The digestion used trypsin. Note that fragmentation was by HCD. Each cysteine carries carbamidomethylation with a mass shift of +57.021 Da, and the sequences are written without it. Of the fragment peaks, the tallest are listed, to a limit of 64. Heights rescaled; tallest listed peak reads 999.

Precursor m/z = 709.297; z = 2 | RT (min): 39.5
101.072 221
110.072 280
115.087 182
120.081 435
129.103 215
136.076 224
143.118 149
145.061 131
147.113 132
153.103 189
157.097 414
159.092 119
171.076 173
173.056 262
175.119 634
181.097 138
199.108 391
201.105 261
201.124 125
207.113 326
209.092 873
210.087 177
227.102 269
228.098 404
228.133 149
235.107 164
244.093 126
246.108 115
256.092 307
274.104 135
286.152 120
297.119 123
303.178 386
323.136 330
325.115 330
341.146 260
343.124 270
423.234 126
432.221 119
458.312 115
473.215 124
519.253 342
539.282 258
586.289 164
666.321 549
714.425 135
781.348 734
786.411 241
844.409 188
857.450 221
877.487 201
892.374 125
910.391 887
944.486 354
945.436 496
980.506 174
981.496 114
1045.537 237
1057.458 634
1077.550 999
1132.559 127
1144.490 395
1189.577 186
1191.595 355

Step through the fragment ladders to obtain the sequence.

Precursor at m/z 709.297 and 2+, hence neutral mass 1416.579 Da.

Series: y; read from: C-terminus; start: water plus a proton (19.018):
y1 175.119: +156.101 = R
y2 303.178: +128.059 = Q
y3 432.221: +129.043 = E
y4 519.253: +87.032 = S
y5 666.321: +147.068 = F
y6 781.348: +115.027 = D
y7 910.391: +129.043 = E
y8 1057.458: +147.067 = F
y9 1144.490: +87.032 = S
Difference between MH+ and the last y ion: 273.10 = possibly C(+57.02) + L/I, or S + W (order not shown)

Stepping through the b ions from the N-terminus, beginning from a proton (1.007):
b2 173.056: +172.049 = possibly D + G (order not shown)
b3 274.104: +101.048 = T

From these steps alone: [172.049 Da]TSFEDFSEQR.

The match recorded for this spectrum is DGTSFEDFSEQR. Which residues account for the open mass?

172.049: DG, 172.048 by calculation
Total: 1416.579 Da calculated, 1416.579 Da from the precursor.

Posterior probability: 0.99
Annotated peaks: imm. Q = 101.072 | imm. F = 120.081 | a2 = 145.061 | b2 = 173.056 | y1 = 175.119 | a3 = 246.108 | b3-18 = 256.092 | b3 = 274.104 | y2-17 = 286.152 | y2 = 303.178 | b4-18 = 343.124 | y3 = 432.221 | y4 = 519.253 | y5 = 666.321 | y6 = 781.348 | y7-18 = 892.374 | y7 = 910.391 | y8 = 1057.458 | y9 = 1144.490